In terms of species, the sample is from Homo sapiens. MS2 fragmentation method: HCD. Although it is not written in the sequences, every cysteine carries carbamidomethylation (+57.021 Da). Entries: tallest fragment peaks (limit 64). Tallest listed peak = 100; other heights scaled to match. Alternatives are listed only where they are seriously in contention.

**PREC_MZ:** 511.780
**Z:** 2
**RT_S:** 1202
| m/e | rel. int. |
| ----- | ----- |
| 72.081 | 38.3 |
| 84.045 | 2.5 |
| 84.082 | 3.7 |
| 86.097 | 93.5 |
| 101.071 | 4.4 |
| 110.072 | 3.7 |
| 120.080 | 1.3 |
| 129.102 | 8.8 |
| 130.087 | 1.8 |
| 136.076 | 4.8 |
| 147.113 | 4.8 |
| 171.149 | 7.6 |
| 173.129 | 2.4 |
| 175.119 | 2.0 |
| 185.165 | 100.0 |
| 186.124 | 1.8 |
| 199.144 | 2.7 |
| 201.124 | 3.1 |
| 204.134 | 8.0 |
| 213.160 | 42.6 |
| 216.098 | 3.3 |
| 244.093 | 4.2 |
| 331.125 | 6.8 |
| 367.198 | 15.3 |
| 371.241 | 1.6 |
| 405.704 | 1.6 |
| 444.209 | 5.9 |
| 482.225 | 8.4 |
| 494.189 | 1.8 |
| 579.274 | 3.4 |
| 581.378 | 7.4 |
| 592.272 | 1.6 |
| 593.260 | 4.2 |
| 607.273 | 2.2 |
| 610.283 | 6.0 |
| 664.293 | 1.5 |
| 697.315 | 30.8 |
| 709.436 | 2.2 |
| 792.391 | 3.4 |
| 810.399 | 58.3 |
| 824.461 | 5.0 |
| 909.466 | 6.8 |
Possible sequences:
- LVLSQDYGK 99%
Theoretical neutral mass: 1021.5444 Da; Species: Homo sapiens; Neutral mass: 1021.545 Da; Order not fixed by the main ion series: none
Assignments: a2 185.165, imm L/I 86.097, y7 810.399, b2 213.160, imm V 72.081, y6 697.315, y3 367.198, y1-H2O 129.102, y4 482.225, y2 204.134, internal SQD 331.125, y8 909.466, y5 610.283, internal LSQD 444.209, y1 147.113, imm Y 136.076, imm Q 101.071, internal QD 244.093, y5-NH3 593.260, imm K-NH3 84.082, y7-H2O 792.391, internal SQ 216.098, internal LS 201.124, imm Q-NH3 84.045, internal LS-CO 173.129, internal SQDY 494.189, y1-NH3 130.087, y2-H2O 186.124, y7++ 405.704, y5-H2O 592.272